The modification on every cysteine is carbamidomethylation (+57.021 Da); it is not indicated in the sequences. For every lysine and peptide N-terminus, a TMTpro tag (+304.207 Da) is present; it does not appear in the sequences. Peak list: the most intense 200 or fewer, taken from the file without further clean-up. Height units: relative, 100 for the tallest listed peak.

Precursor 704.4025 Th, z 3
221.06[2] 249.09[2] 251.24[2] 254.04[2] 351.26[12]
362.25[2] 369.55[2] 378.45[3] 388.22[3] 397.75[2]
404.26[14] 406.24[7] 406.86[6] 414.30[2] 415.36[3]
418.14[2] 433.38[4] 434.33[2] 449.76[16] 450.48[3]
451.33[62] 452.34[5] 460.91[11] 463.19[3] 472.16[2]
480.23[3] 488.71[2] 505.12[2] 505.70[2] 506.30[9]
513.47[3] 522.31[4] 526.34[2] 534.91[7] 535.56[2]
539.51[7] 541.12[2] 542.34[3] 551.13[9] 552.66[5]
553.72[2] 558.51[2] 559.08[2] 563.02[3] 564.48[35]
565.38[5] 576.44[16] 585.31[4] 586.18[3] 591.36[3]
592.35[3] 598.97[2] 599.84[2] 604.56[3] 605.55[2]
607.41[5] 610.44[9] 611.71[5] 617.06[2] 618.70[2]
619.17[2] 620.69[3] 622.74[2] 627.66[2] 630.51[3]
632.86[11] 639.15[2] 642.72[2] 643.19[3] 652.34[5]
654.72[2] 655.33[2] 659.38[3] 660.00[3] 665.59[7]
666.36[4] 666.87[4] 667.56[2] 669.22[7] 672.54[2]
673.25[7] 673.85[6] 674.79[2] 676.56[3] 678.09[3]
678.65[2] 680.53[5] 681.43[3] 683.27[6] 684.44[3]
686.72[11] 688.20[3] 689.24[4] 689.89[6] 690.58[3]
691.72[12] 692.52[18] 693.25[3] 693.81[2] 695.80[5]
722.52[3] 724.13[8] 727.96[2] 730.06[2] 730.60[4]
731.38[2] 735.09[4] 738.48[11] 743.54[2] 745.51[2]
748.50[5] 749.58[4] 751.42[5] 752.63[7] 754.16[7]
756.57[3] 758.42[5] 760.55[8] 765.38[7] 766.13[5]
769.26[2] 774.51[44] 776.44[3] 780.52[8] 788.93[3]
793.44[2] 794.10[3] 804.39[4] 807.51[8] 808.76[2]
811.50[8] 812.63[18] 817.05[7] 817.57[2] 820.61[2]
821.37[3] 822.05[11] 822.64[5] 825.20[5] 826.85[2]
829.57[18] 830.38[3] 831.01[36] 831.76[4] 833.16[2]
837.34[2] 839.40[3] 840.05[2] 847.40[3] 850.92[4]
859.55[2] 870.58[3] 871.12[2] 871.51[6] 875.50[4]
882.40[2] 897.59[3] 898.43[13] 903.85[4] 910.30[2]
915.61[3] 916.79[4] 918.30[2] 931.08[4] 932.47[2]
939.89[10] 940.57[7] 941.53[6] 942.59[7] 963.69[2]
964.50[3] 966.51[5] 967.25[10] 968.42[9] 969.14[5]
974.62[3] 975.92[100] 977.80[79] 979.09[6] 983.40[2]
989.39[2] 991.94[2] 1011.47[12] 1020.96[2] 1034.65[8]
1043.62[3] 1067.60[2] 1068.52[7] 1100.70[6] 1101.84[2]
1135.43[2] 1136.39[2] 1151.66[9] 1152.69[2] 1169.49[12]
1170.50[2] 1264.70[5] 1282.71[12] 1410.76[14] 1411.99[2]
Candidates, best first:
- GTFQCLGTIQHLK (99%)
Error: +0.1 ppm
Bonds covered: 10 of 12
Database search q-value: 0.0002
Protein: Retinal-specific phospholipid-transporting ATPase ABCA4 (Abca4, O35600)
Neutral mass: 2110.186 Da
Assigned peaks:
- y1, 451.33
- y2, 564.48
- y3^2, 351.26
- y4, 829.57
- y5, 942.59
- y6, 1043.62
- y7, 1100.70
- y7^2, 551.13
- b3, 610.44
- b4, 738.48
- b5, 898.43
- b5^2, 449.76
- b6, 1011.47
- b6^2, 506.30
- b7, 1068.52
- b8, 1169.49
- b9, 1282.71
- b10, 1410.76
- b11^2, 774.51
- b12^2, 831.01
- b8-H2O, 1151.66
- b8-H2O^2, 576.44
- b9-H2O^2, 632.86
- b12-H2O^2, 822.05
- y1 M+1, 452.34
- y2 M+1, 565.38
- y4 M+1, 830.38
- y7 M+1, 1101.84
- b8-H2O M+1, 1152.69
- b8 M+1, 1170.50

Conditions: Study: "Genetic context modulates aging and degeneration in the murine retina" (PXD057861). Source species: Mus musculus. Conditions of this sample: material: retina; mixed conditions: nine mouse strains at 4, 12 and 18 months, both sexes, plus pooled carrier channel. The protease used was trypsin. Note that the data were acquired on Orbitrap Eclipse with CID fragmentation. MS2 resolution: low (0.5 m/z tolerance).